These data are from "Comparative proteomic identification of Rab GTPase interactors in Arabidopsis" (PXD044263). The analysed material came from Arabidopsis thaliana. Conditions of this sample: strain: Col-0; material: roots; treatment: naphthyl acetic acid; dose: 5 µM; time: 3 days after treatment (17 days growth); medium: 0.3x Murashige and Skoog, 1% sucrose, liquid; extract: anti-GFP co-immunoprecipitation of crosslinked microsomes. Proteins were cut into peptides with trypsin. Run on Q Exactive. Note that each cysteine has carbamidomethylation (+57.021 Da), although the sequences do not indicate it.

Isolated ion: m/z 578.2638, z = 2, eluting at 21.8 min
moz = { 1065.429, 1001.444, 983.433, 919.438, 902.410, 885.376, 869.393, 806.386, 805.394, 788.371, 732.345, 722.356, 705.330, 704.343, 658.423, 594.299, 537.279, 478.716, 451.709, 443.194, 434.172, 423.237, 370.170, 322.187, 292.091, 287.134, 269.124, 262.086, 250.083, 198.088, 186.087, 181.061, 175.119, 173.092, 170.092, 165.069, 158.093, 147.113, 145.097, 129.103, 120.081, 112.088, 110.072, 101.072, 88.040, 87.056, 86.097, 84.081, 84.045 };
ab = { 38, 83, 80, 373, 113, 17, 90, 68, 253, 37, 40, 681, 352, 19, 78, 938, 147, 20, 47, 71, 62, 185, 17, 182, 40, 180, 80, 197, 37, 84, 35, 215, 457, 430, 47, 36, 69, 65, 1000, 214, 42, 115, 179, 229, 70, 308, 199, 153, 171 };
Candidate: TANM(+15.99)QGNTFR [99%]
Modifications: oxidation on M4
Formula: C46H74N16O17S
Precursor mass error: -0.7 ppm
Intensity explained: 77%
Bonds covered: 8 of 9
Precursor neutral mass: 1154.513 Da
Order not shown by the fragments: T1-A2
Annotation: 84.045 -> Imm-Q-17 | 87.056 -> Imm-N | 101.072 -> Imm-Q | 112.088 -> Imm-R-17 | 120.081 -> Imm-F | 145.097 -> a_2 | 158.093 -> y_1-17 | 173.092 -> b_2 | 175.119 -> y_1 | 186.087 -> int. AN | 262.086 -> int. NM(+15.99) | 269.124 -> b_3-18 | 287.134 -> b_3 | 322.187 -> y_2 | 370.170 -> b_4-64 | 423.237 -> y_3 | 434.172 -> b_4 | 537.279 -> y_4 | 594.299 -> y_5 | 704.343 -> y_6-18 | 705.330 -> y_6-17 | 722.356 -> y_6 | 805.394 -> y_7-64 | 869.393 -> y_7 | 919.438 -> y_8-64 | 983.433 -> y_8